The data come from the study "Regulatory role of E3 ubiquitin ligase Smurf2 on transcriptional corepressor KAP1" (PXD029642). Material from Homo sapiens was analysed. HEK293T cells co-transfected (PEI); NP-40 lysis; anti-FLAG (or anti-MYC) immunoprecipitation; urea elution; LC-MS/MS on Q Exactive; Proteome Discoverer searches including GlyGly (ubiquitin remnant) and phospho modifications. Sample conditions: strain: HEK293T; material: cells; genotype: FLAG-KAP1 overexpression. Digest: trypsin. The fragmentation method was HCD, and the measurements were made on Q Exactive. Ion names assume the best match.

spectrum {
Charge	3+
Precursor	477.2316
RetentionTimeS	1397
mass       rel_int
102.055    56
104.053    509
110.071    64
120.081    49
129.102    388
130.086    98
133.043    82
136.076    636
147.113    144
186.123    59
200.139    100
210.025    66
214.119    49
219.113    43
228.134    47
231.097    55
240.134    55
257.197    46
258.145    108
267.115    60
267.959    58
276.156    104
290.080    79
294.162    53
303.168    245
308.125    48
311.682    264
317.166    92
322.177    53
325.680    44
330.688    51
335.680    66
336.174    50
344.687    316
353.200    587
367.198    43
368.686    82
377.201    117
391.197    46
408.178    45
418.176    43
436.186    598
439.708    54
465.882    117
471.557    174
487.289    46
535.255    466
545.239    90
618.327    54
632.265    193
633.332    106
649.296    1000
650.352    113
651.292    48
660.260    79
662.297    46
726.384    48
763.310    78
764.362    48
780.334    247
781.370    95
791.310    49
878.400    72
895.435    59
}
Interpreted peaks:
* 147.113 = y1
* 276.156 = y2
* 436.186 = y3
* 535.255 = y4
* 649.296 = y5
* 780.334 = y6
* 651.292 = y10^2
* 257.197 = b2
* 129.102 = b2^2
* 487.289 = b4
* 650.352 = b5
* 325.680 = b5^2
* 391.197 = b6^2
* 895.435 = b7
* 130.086 = y1-NH3
* 258.145 = y2-H2O
* 418.176 = y3-H2O
* 632.265 = y5-NH3
* 763.310 = y6-NH3
* 633.332 = b5-NH3
* 317.166 = b5-NH3^2
* 764.362 = b6-NH3
* 878.400 = b7-NH3
* 439.708 = b7-NH3^2
* 471.557 = prec-NH3^3
* 186.123 = NV-CO internal
* 214.119 = NV internal
* 231.097 = TE internal
* 290.080 = C(cam)E internal
* 102.055 = immonium E
* 104.053 = immonium M
* 133.043 = immonium C(cam)
* 136.076 = immonium Y
Call: KKTEYMNVC(cam)EK
Reliability: 99%
Other candidates: nothing close
Monoisotopic mass: 1428.6741 Da
Error: -0.8 ppm
Share of listed intensity explained: 65%
Backbone bonds with an ion: 9 of 10
Organism: Homo sapiens
Order not fixed by the main ion series: T3-E4